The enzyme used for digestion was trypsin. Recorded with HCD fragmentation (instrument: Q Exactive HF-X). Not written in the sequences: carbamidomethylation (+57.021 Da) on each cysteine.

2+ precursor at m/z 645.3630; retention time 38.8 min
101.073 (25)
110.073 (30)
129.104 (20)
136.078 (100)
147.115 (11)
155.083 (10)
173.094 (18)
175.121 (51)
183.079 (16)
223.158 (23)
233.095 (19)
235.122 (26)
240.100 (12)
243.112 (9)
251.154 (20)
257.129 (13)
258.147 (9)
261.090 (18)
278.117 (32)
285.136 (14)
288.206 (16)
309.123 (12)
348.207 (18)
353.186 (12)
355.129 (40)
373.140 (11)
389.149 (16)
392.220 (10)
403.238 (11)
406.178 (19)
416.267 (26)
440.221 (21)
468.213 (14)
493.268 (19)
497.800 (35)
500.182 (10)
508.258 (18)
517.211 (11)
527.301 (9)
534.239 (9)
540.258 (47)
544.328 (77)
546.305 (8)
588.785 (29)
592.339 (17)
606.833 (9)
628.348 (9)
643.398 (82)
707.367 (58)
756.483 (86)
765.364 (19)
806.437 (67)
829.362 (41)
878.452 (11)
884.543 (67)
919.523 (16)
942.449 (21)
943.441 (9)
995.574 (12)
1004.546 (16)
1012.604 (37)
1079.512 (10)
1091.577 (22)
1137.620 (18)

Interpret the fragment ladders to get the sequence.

Precursor (2+) at m/z 645.3630: neutral mass 1288.711 Da.

y series, read from the C-terminus, starting from water plus a proton (19.018):
y1 175.121: +156.103 = R
y2 288.206: +113.085 = L/I
y3 416.267: +128.061 = Q
y4 544.328: +128.061 = Q
y5 643.398: +99.070 = V
y6 756.483: +113.085 = L/I
y7 884.543: +128.060 = Q
y8 1012.604: +128.061 = Q
From the last y ion up to MH+: 277.11 = tentatively N + Y, order unknown

b fragments, read from the N-terminus, starting with one proton (1.007):
b2 278.117: +277.110 = tentatively N + Y, order unknown
b3 406.178: +128.061 = Q
b4 534.239: +128.061 = Q

What the steps support is <277.110>QQLVQQLR; they leave the rest open. I and L are not distinguished.

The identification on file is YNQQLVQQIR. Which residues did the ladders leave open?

- YN: calculated 277.106, observed 277.110
Peptide mass: 1288.689 Da (calculated).

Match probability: 99%
Fragment annotation: {"101.073": "immonium Q", "136.078": "immonium Y", "175.121": "y1", "243.112": "int(NQ)", "257.129": "int(QQ)", "261.090": "b2-NH3", "278.117": "b2", "288.206": "y2", "389.149": "b3-NH3", "406.178": "b3", "416.267": "y3", "517.211": "b4-NH3", "527.301": "y4-NH3", "534.239": "b4", "544.328": "y4", "643.398": "y5", "756.483": "y6", "884.543": "y7", "995.574": "y8-NH3", "1012.604": "y8"}